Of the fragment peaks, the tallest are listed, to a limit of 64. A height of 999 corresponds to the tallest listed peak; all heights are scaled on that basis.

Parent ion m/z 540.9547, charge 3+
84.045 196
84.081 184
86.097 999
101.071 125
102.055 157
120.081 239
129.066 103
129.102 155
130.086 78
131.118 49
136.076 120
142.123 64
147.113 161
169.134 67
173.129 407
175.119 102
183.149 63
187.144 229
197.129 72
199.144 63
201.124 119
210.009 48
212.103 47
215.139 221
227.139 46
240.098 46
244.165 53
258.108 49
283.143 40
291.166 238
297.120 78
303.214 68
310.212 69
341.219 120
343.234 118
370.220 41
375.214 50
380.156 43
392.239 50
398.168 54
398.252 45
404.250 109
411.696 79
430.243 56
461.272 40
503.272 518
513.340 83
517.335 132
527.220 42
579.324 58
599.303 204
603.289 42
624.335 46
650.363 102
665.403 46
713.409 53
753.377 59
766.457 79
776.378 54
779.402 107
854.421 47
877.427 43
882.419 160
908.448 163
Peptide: RAFQPLEEAFEKR
Confidence: near certain
PTMs: none | Error: +0.2 ppm | Backbone bonds with an ion: 8 of 12 | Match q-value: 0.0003 | Species: Nitrososphaera viennensis | Stretches of unproven order: R1-F3, P5-L6, F10-E11
Fragment annotation: y1 at 175.12 | y2 at 303.21 | y4 at 579.32 | y5 at 650.36 | y6 at 779.40 | y7 at 908.45 | b3 at 375.21 | b4 at 503.27 | b6 at 713.41 | imm E-H2O at 84.05 | imm K-NH3 at 84.08 | imm L/I at 86.10 | imm Q at 101.07 | imm E at 102.06 | imm F at 120.08

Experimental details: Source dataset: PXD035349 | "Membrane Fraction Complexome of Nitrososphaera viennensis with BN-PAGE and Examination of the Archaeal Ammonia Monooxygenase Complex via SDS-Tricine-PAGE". Sample: Nitrososphaera viennensis EN76. The sample: strain: EN76; material: membrane fraction; medium: freshwater medium with ammonium chloride and pyruvate; setting: continuous bioreactor culture; extract: n-dodecyl-beta-D-maltoside solubilised membrane proteins, gel bands. Cleavage enzyme: trypsin. The experiment used Q Exactive HF as its mass spectrometer. Note that fragments of known charge are reported as if singly charged.